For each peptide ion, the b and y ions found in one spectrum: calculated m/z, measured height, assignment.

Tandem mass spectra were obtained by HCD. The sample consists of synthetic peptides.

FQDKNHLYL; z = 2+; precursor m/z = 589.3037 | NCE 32
132.102|8 [y1+]
276.134|57 [b2+]
295.165|100 [y2+]
385.683|77 [b6++]
391.161|12 [b3+]
408.249|2 [y3+]
442.225|64 [b7++]
515.769|10 [y8++]
519.256|4 [b4+]
523.756|21 [b8++]
545.308|12 [y4+]
633.299|13 [b5+]
659.351|5 [y5+]
770.358|87 [b6+]
787.446|9 [y6+]
883.442|62 [b7+]
902.473|49 [y7+]

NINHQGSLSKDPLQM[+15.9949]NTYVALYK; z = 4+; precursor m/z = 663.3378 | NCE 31
147.113|37 [y1+]
228.134|34 [b2+]
310.176|76 [y2+]
342.177|4 [b3+]
376.178|8 [b7++]
423.260|25 [y3+]
476.236|4 [b9++]
479.236|12 [b4+]
494.297|71 [y4+]
511.599|7 [b14+++]
540.283|4 [b10++]
559.781|6 [y9++]
560.611|5 [b15+++]
593.366|62 [y5+]
596.306|4 [y15+++]
597.797|43 [b11++]
598.625|4 [b16+++]
607.295|23 [b5+]
632.307|17 [b17+++]
646.323|35 [b12++]
663.012|6 [y17+++]
664.316|50 [b6+]
680.352|9 [y11++]
702.865|60 [b13++]
728.879|11 [y12++]
751.348|28 [b7+]
756.429|100 [y6+]
766.894|39 [b14++]
770.391|6 [y20+++]
808.406|26 [y21+++]
835.413|6 [b22+++]
840.412|16 [b15++]
850.440|7 [y14++]
857.477|44 [y7+]
864.432|22 [b8+]
893.956|15 [y15++]
897.434|6 [b16++]
950.498|9 [y16++]
951.464|17 [b9+]
971.520|49 [y8+]
1029.489|5 [b18++]
1079.559|5 [b10+]
1118.555|19 [y9+]
1194.586|16 [b11+]
1246.614|6 [y10+]

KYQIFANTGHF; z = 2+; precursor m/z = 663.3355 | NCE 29
166.086|4 [y1+]
292.166|41 [b2+]
303.145|78 [y2+]
360.167|33 [y3+]
376.211|1 [b6++]
397.185|2 [y7++]
420.224|41 [b3+]
461.214|26 [y4+]
483.756|1 [b8++]
517.756|3 [y9++]
533.308|36 [b4+]
575.257|31 [y5+]
580.796|96 [b10++]
599.288|3 [y10++]
646.294|69 [y6+]
680.377|15 [b5+]
751.414|11 [b6+]
793.363|100 [y7+]
865.457|6 [b7+]
906.447|64 [y8+]
966.504|5 [b8+]
1023.526|41 [b9+]
1034.505|47 [y9+]
1160.585|1 [b10+]
1197.569|45 [y10+]

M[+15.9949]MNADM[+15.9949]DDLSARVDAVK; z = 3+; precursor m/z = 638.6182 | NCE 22
147.113|4 [y1+]
279.083|24 [b2+]
317.218|3 [y3+]
393.126|5 [b3+]
464.163|5 [b4+]
479.788|15 [y9++]
537.301|8 [y10++]
594.815|3 [y11++]
668.332|11 [y12++]
725.846|29 [y13++]
761.364|42 [y14++]
818.386|100 [y15++]
883.906|17 [y16++]

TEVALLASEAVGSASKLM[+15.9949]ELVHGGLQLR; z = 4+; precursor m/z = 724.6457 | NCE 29
175.119|2 [y1+]
231.098|100 [b2+]
288.203|1 [y2+]
330.166|36 [b3+]
390.727|11 [y7++]
401.203|25 [b4+]
416.262|1 [y3+]
440.262|2 [y8++]
496.804|1 [y9++]
514.287|14 [b5+]
561.325|1 [y10++]
585.658|1 [y16+++]
586.367|2 [y5+]
604.665|3 [y17+++]
627.371|5 [b6+]
634.843|1 [y11++]
637.688|4 [y18+++]
643.389|8 [y6+]
661.367|7 [y19+++]
691.385|2 [y12++]
698.408|3 [b7+]
704.381|7 [y20+++]
733.391|26 [y21+++]
751.731|2 [b22+++]
755.432|4 [y13++]
757.070|55 [y22+++]
780.448|10 [y7+]
794.765|48 [y23+++]
798.948|4 [y14++]
827.440|1 [b25+++]
832.460|27 [y24+++]
834.467|3 [y15++]
856.139|34 [y25+++]
877.983|6 [y16++]
879.516|3 [y8+]
889.162|30 [y26+++]
906.493|24 [y17++]
932.176|1 [y27+++]
956.028|9 [y18++]
985.520|1 [b10+]
991.546|8 [y19++]
1056.068|3 [y20++]
1099.583|7 [y21++]
1121.643|1 [y10+]
1135.102|7 [y22++]
1191.644|2 [y23++]
1248.186|1 [y24++]
1268.678|1 [y11+]